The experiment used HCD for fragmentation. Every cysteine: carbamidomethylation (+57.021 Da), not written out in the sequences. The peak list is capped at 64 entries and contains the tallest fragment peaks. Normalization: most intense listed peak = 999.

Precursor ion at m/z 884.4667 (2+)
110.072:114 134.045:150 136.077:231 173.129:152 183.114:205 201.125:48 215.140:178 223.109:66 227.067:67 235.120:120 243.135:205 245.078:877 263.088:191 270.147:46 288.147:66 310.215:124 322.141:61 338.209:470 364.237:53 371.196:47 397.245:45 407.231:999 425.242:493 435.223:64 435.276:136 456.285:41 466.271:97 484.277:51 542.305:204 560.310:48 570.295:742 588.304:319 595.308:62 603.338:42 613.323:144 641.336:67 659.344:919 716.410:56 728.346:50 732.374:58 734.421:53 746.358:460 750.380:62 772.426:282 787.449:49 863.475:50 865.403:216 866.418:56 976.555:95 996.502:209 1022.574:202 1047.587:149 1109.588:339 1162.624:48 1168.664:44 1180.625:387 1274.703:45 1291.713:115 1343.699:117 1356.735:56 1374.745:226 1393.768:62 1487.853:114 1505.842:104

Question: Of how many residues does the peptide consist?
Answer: 16 residues.

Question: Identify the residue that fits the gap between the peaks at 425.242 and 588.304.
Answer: The observed gap, 163.062, agrees with the residue mass of tyrosine (Y), 163.063.

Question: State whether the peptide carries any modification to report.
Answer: Yes, it bears cyclisation to pyroglutamate on the N-terminus.

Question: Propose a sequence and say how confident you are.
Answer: [Gln->pyro-Glu]-QLLSYALIHPATTLED
Confidence in the match: firm, 99%
Runners-up: none close

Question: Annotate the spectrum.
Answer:
407.231	b4-H2O
659.344	b6
245.078	y2-H2O
570.295	b5-H2O
425.242	b4
338.209	b3
746.358	y7
1180.625	y11
1109.588	y10
588.304	b5
772.426	b7
136.077	imm. Y
1374.745	b13-H2O
865.403	y8-H2O
996.502	y9
243.135	LE internal
183.114	LS-H2O internal
1022.574	b9
263.088	y2
215.140	TL internal
173.129	LS-CO internal
134.045	y1
613.323	PATTLE internal
435.276	ALIH internal
310.215	a3
235.120	HP internal
1343.699	y12
1291.713	b12
110.072	imm. H
1505.842	b14
641.336	b6-H2O
435.223	LSYA internal
322.141	SYA internal
364.237	LIH internal
484.277	PATTL internal
728.346	y7-H2O
201.125	LS internal
560.310	b10^2+
1162.624	y11-H2O
371.196	PATT internal
270.147	PAT internal
397.245	a4

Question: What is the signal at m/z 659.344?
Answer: The peak at m/z 659.344 comes from b6, that is, the first 6 residues (QLLSYA), charge 1+.

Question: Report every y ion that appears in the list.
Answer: y1, y2, y7, y9, y10, y11 and y12.